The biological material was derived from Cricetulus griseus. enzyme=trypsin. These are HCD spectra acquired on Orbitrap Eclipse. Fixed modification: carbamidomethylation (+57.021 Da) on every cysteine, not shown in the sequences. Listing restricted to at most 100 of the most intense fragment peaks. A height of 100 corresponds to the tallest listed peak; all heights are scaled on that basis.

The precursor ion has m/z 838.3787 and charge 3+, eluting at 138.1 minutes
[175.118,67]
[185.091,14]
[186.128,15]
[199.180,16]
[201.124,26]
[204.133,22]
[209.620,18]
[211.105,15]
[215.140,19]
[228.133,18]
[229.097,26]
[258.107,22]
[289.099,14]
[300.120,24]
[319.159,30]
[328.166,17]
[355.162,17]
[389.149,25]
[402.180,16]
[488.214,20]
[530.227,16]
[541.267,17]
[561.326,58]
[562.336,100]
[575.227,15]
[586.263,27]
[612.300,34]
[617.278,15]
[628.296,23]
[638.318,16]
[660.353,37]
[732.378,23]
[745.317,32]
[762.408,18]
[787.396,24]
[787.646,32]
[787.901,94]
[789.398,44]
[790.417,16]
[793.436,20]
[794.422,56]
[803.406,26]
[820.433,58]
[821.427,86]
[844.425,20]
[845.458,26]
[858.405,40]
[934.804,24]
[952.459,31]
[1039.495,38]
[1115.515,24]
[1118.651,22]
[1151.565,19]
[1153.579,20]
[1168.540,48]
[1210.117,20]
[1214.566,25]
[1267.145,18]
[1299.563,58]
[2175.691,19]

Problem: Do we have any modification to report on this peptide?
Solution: No reportable modification.

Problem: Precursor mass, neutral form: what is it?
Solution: 2512.114 Da; that is (m/z − 1.00728) times 3.

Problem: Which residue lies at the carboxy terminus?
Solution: Lysine, symbol K.

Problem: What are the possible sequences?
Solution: LCDVGEAIQEVMESYEVEIDGK, confident, 99%

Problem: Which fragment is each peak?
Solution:
- y2, 204.133
- internal-GEA, 258.107
- y3, 319.159
- b3, 389.149
- b4, 488.214
- y6, 660.353
- b7, 745.317
- y7, 789.398
- b8, 858.405
- y8, 952.459
- y9, 1039.495
- b10, 1115.515
- y10, 1168.540
- b11, 1214.566
- y11, 1299.563

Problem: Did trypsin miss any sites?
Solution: None were missed.

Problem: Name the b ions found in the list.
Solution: b3, b4, b7, b8, b10 and b11.